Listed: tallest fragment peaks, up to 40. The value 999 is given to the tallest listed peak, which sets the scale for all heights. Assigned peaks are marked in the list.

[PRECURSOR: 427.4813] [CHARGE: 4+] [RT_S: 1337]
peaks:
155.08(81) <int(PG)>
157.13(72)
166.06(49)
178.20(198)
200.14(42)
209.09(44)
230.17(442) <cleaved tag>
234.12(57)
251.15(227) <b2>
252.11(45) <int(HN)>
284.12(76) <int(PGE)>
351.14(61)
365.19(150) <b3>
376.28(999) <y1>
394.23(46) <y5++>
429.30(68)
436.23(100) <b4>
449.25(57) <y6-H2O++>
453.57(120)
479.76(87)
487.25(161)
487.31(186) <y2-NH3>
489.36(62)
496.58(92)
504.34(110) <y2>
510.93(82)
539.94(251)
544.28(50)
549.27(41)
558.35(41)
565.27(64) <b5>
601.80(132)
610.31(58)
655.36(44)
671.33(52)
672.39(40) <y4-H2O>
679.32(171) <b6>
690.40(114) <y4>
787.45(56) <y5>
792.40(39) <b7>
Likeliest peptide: IHNAENIQPGEQK(tmt) (99%)
Chemical formula: C70[13C]4H120N21[15N]O24 | Precursor error: +0.6 ppm | Share of listed intensity explained: 62% | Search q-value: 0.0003 | Protein: Eukaryotic translation initiation factor 4 gamma 1 (Eif4g1, Q6NZJ6) | Residues: 585-597 | Precursor neutral mass: 1705.896 Da

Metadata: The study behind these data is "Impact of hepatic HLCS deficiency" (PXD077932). The sample comes from Mus musculus. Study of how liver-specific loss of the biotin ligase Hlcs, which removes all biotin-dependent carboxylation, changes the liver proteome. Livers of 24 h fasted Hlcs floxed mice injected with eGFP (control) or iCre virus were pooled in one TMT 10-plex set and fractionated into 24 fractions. Sample conditions: run type: fraction series; material: liver; genotype: Hlcs floxed; time: 24 h fasted; tmt mix: eGFP-injected control and iCre-injected Hlcs liver knockout; fraction: 4. Digestion of the proteins employed trypsin. The peptide ions were fragmented by HCD; the mass spectrometer was Orbitrap Fusion Lumos.